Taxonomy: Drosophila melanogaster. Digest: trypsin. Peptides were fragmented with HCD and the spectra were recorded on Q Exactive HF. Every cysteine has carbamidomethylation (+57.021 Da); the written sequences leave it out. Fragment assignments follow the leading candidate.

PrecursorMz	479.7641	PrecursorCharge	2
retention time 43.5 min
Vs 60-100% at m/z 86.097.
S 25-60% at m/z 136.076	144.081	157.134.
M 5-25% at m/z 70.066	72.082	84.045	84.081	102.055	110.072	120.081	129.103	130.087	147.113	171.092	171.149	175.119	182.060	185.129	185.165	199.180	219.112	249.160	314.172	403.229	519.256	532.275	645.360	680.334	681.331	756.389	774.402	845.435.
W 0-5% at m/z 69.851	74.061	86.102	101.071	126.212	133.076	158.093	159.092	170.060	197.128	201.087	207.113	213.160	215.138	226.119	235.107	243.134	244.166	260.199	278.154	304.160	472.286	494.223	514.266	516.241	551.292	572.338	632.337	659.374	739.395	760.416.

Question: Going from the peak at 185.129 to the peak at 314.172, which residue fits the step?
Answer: gap=129.043; residue=glutamate (E); residue mass=129.043

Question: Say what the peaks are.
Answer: immonium L/I 86.097 | a2 157.134 | y6 774.402 | b2 185.129 | y5 645.360 | immonium V 72.082 | y1 175.119 | y4 532.275 | y7 845.435 | y3 403.229 | immonium E 102.055 | immonium E-H2O 84.045 | y6-H2O 756.389 | b3 314.172 | y2 304.160 | int. EL-CO 215.138 | int. EL 243.134 | y4-H2O 514.266 | y1-NH3 158.093 | int. AE 201.087

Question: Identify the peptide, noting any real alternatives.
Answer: LAELEVER
ID confidence: 99%

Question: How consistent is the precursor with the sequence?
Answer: Computed m/z 479.7638, giving +0.6 ppm error.

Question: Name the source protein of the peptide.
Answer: Uncharacterized protein, isoform H (CG17926, M9NFP8), residues 2235 to 2242; number of other genes with the same peptide: 4.